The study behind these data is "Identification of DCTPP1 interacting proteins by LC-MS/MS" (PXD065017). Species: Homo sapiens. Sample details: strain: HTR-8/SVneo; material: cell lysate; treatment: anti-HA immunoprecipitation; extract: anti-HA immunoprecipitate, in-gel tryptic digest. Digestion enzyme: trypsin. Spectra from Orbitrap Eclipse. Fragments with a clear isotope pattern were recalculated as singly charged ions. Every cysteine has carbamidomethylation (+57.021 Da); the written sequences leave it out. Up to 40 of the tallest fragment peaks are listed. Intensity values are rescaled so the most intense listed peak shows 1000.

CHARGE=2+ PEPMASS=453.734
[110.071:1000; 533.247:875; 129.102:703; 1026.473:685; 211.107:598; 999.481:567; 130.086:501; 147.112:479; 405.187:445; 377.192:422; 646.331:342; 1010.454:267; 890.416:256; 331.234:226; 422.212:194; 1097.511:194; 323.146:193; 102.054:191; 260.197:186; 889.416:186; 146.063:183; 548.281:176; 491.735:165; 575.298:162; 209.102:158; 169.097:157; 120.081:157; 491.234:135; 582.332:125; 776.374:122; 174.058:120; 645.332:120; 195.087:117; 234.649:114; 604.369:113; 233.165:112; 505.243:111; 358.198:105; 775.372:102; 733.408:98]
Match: (+42.01)-METLKDK
Match probability: 0.98
PTMs: acetylation on the N-terminus
Formula: C38H67N9O14S
Monoisotopic mass: 905.4528 Da
Cleavages seen: 4 of 6
Source protein: Vacuolar protein sorting-associated protein 37C (VPS37C, A5D8V6)
Residues: 1-7
Measured neutral mass: 905.453 Da
Explained peaks:
- y(1)-H2O, 129.102
- y(1)-NH3, 130.086
- y(1), 147.112
- immonium E, 102.054
- a(1), 146.063
- b(1), 174.058
- b(5), 645.332
- y(5), 604.369
- y(6)-H2O++, 358.198
- y(6), 733.408